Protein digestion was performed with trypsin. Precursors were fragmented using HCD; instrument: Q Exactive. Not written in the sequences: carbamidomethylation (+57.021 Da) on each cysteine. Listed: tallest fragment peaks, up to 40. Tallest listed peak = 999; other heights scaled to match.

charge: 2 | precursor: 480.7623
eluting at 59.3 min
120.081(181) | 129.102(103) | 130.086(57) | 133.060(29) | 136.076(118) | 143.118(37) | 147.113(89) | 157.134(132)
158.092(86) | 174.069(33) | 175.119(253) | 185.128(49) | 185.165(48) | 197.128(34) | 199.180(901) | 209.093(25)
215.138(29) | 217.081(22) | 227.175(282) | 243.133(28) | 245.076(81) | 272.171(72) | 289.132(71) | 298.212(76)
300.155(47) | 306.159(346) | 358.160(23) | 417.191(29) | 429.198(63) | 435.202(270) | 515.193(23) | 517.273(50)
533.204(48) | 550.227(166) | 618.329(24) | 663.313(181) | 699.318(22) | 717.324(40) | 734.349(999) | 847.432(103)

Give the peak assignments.
175.119: y(1) | 306.159: y(2) | 435.202: y(3) | 550.227: y(4) | 663.313: y(5) | 734.349: y(6) | 847.432: y(7) | 227.175: b(2) | 298.212: b(3) | 158.092: y(1)-NH3 | 289.132: y(2)-NH3 | 417.191: y(3)-H2O | 533.204: y(4)-NH3 | 717.324: y(6)-NH3 | 199.180: a(2) | 157.134: internal IA-CO | 185.128: internal IA | 217.081: internal DE-CO | 245.076: internal DE | 300.155: internal AID | 358.160: internal IDE | 429.198: internal AIDE

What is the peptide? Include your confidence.
LIAIDEMR
ID confidence: 0.99

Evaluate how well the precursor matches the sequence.
Error -1.0 ppm vs. calculated m/z 480.7628.

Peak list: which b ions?
b2 and b3.